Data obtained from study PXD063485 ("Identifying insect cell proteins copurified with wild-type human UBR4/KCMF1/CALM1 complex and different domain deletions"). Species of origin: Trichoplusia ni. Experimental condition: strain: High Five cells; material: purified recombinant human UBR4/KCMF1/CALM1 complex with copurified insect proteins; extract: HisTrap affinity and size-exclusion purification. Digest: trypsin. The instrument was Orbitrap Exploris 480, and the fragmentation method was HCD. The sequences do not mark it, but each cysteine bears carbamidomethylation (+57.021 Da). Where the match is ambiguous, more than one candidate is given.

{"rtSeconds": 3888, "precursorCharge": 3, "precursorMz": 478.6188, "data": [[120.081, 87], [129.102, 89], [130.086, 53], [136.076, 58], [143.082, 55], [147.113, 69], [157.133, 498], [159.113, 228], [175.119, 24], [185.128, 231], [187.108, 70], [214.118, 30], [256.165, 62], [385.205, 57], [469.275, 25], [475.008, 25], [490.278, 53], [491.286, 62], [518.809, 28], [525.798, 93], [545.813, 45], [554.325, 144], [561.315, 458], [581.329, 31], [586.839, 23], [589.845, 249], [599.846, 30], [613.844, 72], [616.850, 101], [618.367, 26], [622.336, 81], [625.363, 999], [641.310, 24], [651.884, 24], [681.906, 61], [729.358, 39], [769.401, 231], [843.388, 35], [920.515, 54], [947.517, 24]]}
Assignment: ALAAAVYRMALRK
Confidence in the match: near certain, 99%
Other candidates: none
Modified residues: none; Chemical formula: C64H112N20O15S; Calculated mass: 1432.8337 Da; Error: +0.6 ppm; Intensity explained: 64%; Backbone bonds with an ion: 8 of 12; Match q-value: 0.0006; Protein's organism: Trichoplusia ni
Annotation: 129.102: y1-H2O, 130.086: y1-NH3, 136.076: imm(Y), 143.082: AA internal, 147.113: y1, 157.133: a2, 185.128: b2, 214.118: AAA internal, 256.165: b3, 469.275: y7++, 490.278: AVYR internal, 518.809: y8++, 545.813: y9-NH3++, 554.325: y9++, 581.329: y10-NH3++, 589.845: y10++, 616.850: y11-NH3++, 625.363: y11++, 681.906: y12++, 920.515: y7-NH3, 947.517: b9